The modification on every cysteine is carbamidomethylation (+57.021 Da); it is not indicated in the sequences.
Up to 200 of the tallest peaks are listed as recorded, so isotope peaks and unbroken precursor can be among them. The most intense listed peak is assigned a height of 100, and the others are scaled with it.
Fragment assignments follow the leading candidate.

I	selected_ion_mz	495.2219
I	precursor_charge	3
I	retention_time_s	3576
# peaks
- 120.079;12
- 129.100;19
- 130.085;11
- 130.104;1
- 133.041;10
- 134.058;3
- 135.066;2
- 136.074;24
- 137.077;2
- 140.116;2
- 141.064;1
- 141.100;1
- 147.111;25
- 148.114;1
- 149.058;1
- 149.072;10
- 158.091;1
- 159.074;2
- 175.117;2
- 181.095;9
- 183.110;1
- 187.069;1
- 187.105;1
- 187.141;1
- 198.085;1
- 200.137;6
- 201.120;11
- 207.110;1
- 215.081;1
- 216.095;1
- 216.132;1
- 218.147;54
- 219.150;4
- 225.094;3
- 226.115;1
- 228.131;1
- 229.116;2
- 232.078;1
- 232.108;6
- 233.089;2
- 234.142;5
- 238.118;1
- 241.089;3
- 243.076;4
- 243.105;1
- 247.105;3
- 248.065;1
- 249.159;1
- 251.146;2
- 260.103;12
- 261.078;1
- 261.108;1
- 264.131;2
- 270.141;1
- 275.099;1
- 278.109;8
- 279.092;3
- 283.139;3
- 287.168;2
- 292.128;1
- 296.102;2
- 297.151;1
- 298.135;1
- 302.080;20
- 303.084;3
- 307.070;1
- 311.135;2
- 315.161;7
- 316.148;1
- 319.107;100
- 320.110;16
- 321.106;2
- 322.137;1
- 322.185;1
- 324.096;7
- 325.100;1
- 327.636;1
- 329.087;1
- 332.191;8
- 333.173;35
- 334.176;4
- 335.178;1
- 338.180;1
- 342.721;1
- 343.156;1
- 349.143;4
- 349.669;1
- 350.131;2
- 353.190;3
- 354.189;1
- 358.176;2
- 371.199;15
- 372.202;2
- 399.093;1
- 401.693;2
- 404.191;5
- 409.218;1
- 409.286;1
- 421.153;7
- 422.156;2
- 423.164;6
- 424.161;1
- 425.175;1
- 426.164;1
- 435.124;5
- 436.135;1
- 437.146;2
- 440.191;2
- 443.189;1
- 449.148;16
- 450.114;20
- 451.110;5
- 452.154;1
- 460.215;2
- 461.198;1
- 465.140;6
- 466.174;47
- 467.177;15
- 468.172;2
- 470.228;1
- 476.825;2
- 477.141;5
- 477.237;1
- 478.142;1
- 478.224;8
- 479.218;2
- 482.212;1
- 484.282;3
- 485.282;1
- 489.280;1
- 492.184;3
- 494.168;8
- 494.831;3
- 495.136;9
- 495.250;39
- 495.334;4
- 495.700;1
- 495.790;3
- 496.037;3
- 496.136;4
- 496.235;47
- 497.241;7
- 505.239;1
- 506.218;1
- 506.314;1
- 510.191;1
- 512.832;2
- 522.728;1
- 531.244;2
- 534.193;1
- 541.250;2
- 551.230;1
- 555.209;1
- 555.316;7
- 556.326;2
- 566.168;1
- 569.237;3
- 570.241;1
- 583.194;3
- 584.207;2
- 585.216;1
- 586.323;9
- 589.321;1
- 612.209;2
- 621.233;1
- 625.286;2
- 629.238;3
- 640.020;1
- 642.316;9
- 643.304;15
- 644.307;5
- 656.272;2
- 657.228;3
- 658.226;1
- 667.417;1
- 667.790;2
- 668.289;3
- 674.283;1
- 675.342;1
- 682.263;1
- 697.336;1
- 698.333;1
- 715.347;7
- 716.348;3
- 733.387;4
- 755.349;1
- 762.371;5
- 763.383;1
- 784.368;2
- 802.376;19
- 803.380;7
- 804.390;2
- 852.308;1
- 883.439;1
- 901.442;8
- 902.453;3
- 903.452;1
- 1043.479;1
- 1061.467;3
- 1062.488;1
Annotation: 147.111 = y(1), 234.142 = y(2), 371.199 = y(3), 484.282 = y(4), 555.316 = y(5), 715.347 = y(6), 358.176 = y(6)++, 802.376 = y(7), 401.693 = y(7)++, 901.442 = y(8), 1061.467 = y(9), 531.244 = y(9)++, 260.103 = b(2), 423.164 = b(3), 583.194 = b(4), 682.263 = b(5), 129.100 = y(1)-H2O, 130.085 = y(1)-NH3, 216.132 = y(2)-H2O, 353.190 = y(3)-H2O, 697.336 = y(6)-H2O, 784.368 = y(7)-H2O, 883.439 = y(8)-H2O, 522.728 = y(9)-NH3++, 667.790 = y(11)-H2O++, 668.289 = y(11)-NH3++, 243.076 = b(2)-NH3, 566.168 = b(4)-NH3, 232.108 = a(2), 322.185 = internal-AIH, 338.180 = internal-IHS, 452.154 = internal-QYC, 482.212 = internal-CAIH, 510.191 = internal-YCVS, 133.041 = imm(C(cam)), 136.074 = imm(Y), 130.104 = y(1)-H2O isotope, 137.077 = imm(Y) isotope, 148.114 = y(1) isotope, 261.108 = b(2) isotope, 372.202 = y(3) isotope, 485.282 = y(4) isotope, 716.348 = y(6) isotope, 803.380 = y(7) isotope, 804.390 = y(7) 2nd isotope, 902.453 = y(8) isotope, 903.452 = y(8) 2nd isotope
Leading candidate: MQYCVSCAIHSK
Assignment confidence: high
Modified residues: only the fixed ones
Theoretical neutral mass: 1482.6418 Da
Precursor error: +1.4 ppm
Cleavages seen: 10 of 11
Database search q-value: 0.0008

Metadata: The sample: organism: Nicotiana benthamiana. Proteolysis: trypsin. Spectra from Orbitrap Exploris 480, fragmentation method HCD.